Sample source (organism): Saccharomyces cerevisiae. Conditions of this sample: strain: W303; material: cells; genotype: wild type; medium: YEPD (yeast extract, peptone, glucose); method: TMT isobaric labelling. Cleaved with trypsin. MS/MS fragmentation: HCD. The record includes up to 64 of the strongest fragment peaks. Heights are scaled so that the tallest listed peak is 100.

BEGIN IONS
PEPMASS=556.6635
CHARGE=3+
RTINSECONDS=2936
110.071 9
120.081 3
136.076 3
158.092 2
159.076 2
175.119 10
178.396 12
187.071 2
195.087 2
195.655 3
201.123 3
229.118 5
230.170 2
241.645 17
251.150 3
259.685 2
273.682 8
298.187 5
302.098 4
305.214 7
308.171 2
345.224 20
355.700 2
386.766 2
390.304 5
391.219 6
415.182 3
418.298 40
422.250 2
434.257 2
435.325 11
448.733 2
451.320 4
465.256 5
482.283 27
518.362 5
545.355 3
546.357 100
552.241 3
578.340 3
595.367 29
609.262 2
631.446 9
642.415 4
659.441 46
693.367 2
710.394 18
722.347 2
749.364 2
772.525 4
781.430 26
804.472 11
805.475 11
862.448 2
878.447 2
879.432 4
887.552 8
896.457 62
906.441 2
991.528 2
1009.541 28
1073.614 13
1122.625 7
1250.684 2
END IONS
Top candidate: (tmtpro)-LQILDADIHGLR (prob. 99%)
Modified residues: a TMTpro tag on the N-terminus
Formula: C68[13C]7H127N19[15N]2O21
Explained intensity: 86%
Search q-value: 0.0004
From protein: Protein ATP12, mitochondrial (ATP12, P22135)
Position in protein: 207-218
Order taken from the database: G10-L11
Fragment matches: 175.119 y1+ +R, 345.224 y3+ +GL, 482.283 y4+ +H, 241.645 y4++, 595.367 y5+ +I, 298.187 y5++, 710.394 y6+ +D, 355.700 y6++, 781.430 y7+ +A, 391.219 y7++, 896.457 y8+ +D, 448.733 y8++, 1009.541 y9+ +L, 1122.625 y10+ +I, 1250.684 y11+ +Q, 418.298 b1+ +(tmtpro)-L, 546.357 b2+ +Q, 659.441 b3+ +I, 772.525 b4+ +L, 887.552 b5+ +D, 1073.614 b7+ +AD, 158.092 y1-NH3+, 465.256 y4-NH3+, 578.340 y5-NH3+, 693.367 y6-NH3+, 878.447 y8-H2O+, 879.432 y8-NH3+, 991.528 y9-H2O+, 642.415 b3-NH3+, 390.304 a1+, 518.362 a2+, 631.446 a3+, 159.076 internal DA-CO, 187.071 internal DA, 195.087 internal HG, 201.123 internal LD-CO, 229.118 internal LD, 251.150 internal IH, 302.098 internal DAD, 308.171 internal IHG, 415.182 internal LDAD, 110.071 imm(H), 305.214 cleaved tag